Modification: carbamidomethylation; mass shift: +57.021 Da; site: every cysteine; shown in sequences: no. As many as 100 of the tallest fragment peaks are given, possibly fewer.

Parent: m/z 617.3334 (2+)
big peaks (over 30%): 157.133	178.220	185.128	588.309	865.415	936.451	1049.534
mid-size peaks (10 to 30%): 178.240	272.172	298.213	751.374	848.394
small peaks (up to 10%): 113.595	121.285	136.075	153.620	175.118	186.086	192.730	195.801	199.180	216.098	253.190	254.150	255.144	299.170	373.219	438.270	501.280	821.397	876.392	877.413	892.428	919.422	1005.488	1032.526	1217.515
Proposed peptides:
1. ALLANYSQTPR - 99%
Modified residues: none
Theoretical neutral mass: 1232.6513 Da
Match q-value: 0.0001
Residues whose order the peaks leave open: A1-L2
Explained peaks: 936.451 (y8), 865.415 (y7), 185.128 (b2), 157.133 (a2), 588.309 (y5), 1049.534 (y9), 751.374 (y6), 298.213 (b3), 272.172 (y2), 848.394 (y7-NH3), 255.144 (y2-NH3), 299.170 (LAN internal), 919.422 (y8-NH3), 501.280 (y4), 373.219 (y3), 175.118 (y1), 186.086 (AN internal), 136.075 (imm. Y), 216.098 (SQ internal)

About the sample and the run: Sample organism: Arabidopsis thaliana. Sample conditions: strain: Col-0; method: IP-MS, 140 min gradient, Orbitrap. The digestion used trypsin. Fragmentation used: HCD.